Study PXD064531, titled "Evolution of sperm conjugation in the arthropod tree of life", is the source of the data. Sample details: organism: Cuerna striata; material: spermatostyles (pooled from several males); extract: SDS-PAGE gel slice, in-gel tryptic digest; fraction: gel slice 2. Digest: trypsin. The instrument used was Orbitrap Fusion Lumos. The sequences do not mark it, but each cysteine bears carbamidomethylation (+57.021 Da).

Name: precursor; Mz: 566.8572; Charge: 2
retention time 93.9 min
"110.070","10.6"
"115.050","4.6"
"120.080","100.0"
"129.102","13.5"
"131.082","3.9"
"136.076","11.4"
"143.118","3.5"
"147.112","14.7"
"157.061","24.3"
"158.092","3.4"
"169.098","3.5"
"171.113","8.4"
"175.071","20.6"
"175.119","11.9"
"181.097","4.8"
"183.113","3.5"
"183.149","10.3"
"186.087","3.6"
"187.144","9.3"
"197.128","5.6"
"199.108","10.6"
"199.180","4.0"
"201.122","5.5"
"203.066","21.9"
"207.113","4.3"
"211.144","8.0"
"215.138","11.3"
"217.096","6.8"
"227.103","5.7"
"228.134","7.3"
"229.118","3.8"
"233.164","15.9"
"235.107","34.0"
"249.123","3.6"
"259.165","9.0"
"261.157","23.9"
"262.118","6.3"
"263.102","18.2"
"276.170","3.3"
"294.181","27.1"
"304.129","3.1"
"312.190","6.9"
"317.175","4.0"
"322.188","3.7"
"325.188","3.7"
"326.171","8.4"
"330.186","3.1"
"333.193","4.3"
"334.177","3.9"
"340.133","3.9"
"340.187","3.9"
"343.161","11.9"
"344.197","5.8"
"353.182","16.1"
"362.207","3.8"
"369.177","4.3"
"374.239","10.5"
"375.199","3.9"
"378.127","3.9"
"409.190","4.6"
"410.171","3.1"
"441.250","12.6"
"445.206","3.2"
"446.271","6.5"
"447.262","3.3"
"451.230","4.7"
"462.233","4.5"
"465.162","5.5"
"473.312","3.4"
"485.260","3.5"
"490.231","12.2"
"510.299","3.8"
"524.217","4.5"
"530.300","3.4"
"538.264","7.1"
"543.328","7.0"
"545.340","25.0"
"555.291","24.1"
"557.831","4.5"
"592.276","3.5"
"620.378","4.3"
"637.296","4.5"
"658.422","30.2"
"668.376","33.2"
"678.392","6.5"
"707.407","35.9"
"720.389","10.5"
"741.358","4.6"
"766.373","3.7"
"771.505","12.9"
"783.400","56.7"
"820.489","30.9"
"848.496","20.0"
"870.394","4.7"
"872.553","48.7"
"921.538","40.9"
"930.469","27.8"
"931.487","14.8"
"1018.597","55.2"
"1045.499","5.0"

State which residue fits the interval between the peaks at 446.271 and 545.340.
Observed difference: 99.069. Matching residue: valine (V). Residue mass: 99.068.

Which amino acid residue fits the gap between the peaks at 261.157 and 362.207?
A residue mass of 101.048, that of threonine (T), matches the observed gap of 101.050.

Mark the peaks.
175.12 (y1 +R), 446.27 (y4 +TAV), 545.34 (y5 +V), 658.42 (y6 +I), 771.51 (y7 +L), 872.55 (y8 +T), 261.16 (b2 +FL), 362.21 (b3 +T), 158.09 (y1-NH3), 344.20 (b3-H2O), 233.16 (a2), 120.08 (imm(F))

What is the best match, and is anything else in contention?
1) FLTLIVTAVR (confidence 99%)
Probable second peptide in the scan: SDFDINFFK, 2+, precursor 566.77. Ions: 147.11 (y1), 203.07 (b2), 294.18 (y2), 441.25 (y3), 465.16 (b4), 555.29 (y4), 668.38 (y5), 783.40 (y6), 930.47 (y7), 1045.50 (y8)